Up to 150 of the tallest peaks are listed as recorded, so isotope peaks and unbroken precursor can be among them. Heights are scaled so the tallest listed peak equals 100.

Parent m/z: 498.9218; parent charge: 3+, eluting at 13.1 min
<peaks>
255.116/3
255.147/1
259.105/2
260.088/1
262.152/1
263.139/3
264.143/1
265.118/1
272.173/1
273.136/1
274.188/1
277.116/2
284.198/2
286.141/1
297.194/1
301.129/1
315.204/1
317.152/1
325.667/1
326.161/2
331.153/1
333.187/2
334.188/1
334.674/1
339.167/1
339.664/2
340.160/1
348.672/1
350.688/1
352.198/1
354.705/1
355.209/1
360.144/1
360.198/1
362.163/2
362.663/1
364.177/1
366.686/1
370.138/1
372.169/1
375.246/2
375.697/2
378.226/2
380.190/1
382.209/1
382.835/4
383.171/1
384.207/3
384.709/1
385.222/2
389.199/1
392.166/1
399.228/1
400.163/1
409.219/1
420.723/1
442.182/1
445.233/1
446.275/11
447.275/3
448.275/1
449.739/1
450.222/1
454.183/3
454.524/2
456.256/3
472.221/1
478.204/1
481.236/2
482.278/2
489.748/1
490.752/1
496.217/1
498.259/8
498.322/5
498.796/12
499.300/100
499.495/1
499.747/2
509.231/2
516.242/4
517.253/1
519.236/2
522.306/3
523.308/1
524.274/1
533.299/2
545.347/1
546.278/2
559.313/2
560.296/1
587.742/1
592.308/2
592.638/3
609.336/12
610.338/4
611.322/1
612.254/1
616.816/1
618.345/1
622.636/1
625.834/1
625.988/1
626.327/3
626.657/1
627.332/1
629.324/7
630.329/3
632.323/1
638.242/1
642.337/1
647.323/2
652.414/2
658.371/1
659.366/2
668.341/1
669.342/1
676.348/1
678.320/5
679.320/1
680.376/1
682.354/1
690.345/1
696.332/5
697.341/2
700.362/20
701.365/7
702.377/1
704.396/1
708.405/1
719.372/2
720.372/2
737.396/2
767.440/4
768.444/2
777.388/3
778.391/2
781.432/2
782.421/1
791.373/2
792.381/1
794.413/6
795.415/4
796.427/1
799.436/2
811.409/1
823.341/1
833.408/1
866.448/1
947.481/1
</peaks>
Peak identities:
- 360.144: y3 +DPE
- 516.242: y4 +R
- 629.324: y5 +I
- 700.362: y6 +A
- 350.688: y6++
- 799.436: y7 +V
- 352.198: b3 +LTH
- 481.236: b4 +E
- 696.332: b6 +QS
- 348.672: b6++
- 866.448: b8 +VA
- 625.834: b11++ +IRD
- 611.322: y5-H2O
- 682.354: y6-H2O
- 781.432: y7-H2O
- 678.320: b6-H2O
- 339.664: b6-H2O++
- 340.160: b6-NH3++
- 777.388: b7-H2O
- 389.199: b7-H2O++
- 559.313: b10-H2O++
- 616.816: b11-H2O++
- 668.341: a6
- 284.198: int VAI
- 385.222: int IRD
- 456.256: int AIRD
- 496.217: int THEQ
- 630.329: y5 13C
- 679.320: b6-H2O 13C
- 697.341: b6 13C
- 701.365: y6 13C
- 778.391: b7-H2O 13C
Candidate peptides:
1. LTHEQSVAIRDPE	99%
Formula: C63H103N19O23
Calculated monoisotopic mass: 1493.7474 Da
Intensity explained: 22%
Bond coverage: 8 of 12
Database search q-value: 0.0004
Observed mass: 1493.744 Da

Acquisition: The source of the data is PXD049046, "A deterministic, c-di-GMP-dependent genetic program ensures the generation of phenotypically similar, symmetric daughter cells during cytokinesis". Organism(s): Myxococcus xanthus. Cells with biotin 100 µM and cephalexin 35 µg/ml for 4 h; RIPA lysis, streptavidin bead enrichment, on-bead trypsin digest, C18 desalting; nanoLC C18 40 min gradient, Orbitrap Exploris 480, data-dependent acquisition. The sample: material: cells; treatment: biotin 100 µM and cephalexin 35 µg/ml; time: 4 h; medium: 1% CTT liquid medium; extract: streptavidin enrichment of biotinylated proteins, on-bead tryptic digest. Protease: trypsin. Acquired on Orbitrap Exploris 480 with HCD.